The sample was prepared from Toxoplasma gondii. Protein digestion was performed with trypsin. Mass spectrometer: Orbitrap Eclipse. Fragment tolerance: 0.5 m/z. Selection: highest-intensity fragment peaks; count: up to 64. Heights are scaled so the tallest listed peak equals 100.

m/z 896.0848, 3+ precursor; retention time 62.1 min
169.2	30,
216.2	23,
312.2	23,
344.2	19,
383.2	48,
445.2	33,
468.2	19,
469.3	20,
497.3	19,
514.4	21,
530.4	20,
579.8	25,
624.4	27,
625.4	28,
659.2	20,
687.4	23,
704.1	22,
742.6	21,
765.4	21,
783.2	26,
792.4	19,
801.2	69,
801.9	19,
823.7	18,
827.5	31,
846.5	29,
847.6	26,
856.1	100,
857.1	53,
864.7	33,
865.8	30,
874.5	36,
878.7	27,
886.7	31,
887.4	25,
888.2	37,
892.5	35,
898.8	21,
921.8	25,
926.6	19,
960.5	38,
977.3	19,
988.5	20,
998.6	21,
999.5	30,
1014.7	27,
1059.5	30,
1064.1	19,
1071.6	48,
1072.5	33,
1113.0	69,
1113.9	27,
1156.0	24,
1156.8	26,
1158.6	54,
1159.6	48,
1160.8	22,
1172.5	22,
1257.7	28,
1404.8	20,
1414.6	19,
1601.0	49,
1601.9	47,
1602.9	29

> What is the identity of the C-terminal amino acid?
Lysine, symbol K.

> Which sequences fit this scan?
#1 GASC[Carbamidomethyl]SPVDAIQPVFVSPSHSGNESEK 0.99

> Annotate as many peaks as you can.
b3+ at 216.2; b5-H2O+ at 445.2; y13+++ at 469.3; y11++ at 579.8; b7+ at 659.2; y15++ at 801.2; b9-H2O+ at 827.5; y17++ at 921.8; y19++ at 1014.7; y20++ at 1064.1; y10+ at 1071.6; y10+ M+1 at 1072.5; y21++ at 1113.0; y22++ at 1156.0; y11+ at 1158.6; y11+ M+1 at 1159.6; y12+ at 1257.7; y13+ at 1404.8; y15+ at 1601.0; y15+ M+1 at 1601.9

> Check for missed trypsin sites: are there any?
Zero.

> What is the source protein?
Cysteine repeat modular protein A (TGRH88_069420, A0A7J6K144), residues 280 to 305.

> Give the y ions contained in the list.
y10, y11, y12, y13, y15, y17, y19, y20, y21 and y22.

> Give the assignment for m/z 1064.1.
m/z 1064.1 is labelled y20++, which refers to the last 20 residues (VDAIQPVFVSPSHSGNESEK), charge 2+.